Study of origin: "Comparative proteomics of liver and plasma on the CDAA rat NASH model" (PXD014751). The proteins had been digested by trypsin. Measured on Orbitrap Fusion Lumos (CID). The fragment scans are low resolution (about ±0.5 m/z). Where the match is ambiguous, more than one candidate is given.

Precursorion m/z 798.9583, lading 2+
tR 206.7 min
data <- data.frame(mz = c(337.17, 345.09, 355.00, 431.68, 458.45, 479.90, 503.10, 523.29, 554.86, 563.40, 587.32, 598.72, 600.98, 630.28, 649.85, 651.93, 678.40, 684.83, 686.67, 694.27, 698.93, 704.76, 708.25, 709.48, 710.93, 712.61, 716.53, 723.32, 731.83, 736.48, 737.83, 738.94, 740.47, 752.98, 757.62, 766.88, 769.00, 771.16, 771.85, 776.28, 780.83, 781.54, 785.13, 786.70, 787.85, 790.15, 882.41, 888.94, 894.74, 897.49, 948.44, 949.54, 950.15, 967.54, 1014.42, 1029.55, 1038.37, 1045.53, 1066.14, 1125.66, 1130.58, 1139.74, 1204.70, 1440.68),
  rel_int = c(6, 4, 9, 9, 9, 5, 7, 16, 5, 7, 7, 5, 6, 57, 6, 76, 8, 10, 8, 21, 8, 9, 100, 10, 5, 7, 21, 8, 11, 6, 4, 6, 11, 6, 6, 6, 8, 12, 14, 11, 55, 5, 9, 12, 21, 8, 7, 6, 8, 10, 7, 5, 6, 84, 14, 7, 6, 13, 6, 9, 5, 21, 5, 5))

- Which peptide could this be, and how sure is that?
  (tmt)-LDGDPVAVEALLR (secure)

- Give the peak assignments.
  967.54 y9+, 1139.74 y11+ +GD, 458.45 b2+ +(tmt)-LD, 630.28 b4+ +GD, 897.49 b7+ +PVA, 1125.66 b9+ +VE, 790.15 precursor-H2O++